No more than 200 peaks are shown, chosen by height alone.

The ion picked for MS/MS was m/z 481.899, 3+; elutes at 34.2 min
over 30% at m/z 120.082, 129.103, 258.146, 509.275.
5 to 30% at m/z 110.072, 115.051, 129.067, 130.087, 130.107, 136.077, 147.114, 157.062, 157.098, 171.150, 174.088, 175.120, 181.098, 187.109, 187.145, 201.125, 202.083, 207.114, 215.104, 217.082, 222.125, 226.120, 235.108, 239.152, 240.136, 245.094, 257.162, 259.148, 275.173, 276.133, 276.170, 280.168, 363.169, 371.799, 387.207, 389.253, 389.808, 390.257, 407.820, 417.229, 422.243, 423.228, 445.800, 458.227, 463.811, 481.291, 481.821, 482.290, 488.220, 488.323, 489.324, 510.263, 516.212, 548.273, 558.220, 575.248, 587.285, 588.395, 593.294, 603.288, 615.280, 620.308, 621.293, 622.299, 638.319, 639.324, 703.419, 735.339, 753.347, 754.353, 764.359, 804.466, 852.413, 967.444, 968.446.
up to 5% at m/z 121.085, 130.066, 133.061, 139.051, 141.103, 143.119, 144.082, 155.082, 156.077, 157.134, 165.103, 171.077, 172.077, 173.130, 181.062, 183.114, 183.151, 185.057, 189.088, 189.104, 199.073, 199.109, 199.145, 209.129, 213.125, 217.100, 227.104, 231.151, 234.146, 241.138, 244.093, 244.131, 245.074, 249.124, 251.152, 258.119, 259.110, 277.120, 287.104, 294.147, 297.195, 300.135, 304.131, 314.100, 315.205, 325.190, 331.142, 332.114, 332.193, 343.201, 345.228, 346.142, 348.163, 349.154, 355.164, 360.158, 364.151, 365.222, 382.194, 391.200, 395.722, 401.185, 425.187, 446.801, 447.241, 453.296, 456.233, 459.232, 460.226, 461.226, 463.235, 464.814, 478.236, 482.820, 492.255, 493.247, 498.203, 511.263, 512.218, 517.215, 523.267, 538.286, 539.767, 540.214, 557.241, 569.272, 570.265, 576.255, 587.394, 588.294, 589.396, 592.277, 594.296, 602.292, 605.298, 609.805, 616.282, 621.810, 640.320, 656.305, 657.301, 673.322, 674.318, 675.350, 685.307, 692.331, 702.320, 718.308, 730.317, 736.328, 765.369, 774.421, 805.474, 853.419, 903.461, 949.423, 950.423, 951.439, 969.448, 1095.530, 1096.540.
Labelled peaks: y1 +K at 147.11; y2 +Q at 275.17; y3 +F at 422.24; y4 +S at 509.28; y5 +Q[+0.9840] at 638.32; y6 +D at 753.35; y7 +V at 852.41; y8 +D at 967.44; y9 +K at 1095.53; y9^2+ at 548.27; y10^2+ +F at 621.81; b2 +NS at 202.08; b3 +F at 349.15; b5 +KD at 592.28; y1-H2O at 129.10; y1-NH3 at 130.09; y2-H2O at 257.16; y2-NH3 at 258.15; y5-H2O at 620.31; y5-NH3 at 621.29; y6-H2O at 735.34; y8-NH3 at 950.42; b2-NH3 at 185.06; b3-H2O at 331.14; b4-NH3 at 460.23; b5-NH3 at 575.25; b6-NH3 at 674.32; a2 at 174.09; internal-DQ[+0.9840]S-H2O at 314.10; internal-DQ[+0.9840]S at 332.11; internal-KDV at 343.20; internal-Q[+0.9840]SF-H2O at 346.14; internal-SFQ at 363.17; internal-Q[+0.9840]SF at 364.15; internal-FKD at 391.20; internal-KDVD at 458.23; internal-SFKD at 478.24; imm. F at 120.08; imm. F isotope at 121.09; y1-H2O isotope at 130.11; y2-NH3 isotope at 259.15; internal-KDVD isotope at 459.23; b4-NH3 isotope at 461.23; b5-NH3 isotope at 576.26; y5-NH3 isotope at 622.30; y5 isotope at 639.32; y6 isotope at 754.35; y7 isotope at 853.42; y8 isotope at 968.45; y8 2nd isotope at 969.45; y9 isotope at 1096.54
Candidate: NSFKDVDQ[+0.9840]SFQK (probable, 95%)
Molecular formula: C63H94N16O23 | Share of listed intensity explained: 45% | Cleavages seen: 10 of 11 | Source protein: Guanylate-binding protein 5 (GBP5, Q96PP8) | Position in protein: 369-380 | Neutral mass: 1442.675 Da | Order not fixed by the main ion series: N1-S2

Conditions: The sample was sourced from Homo sapiens. The proteins had been digested by trypsin. Dissociation method: HCD.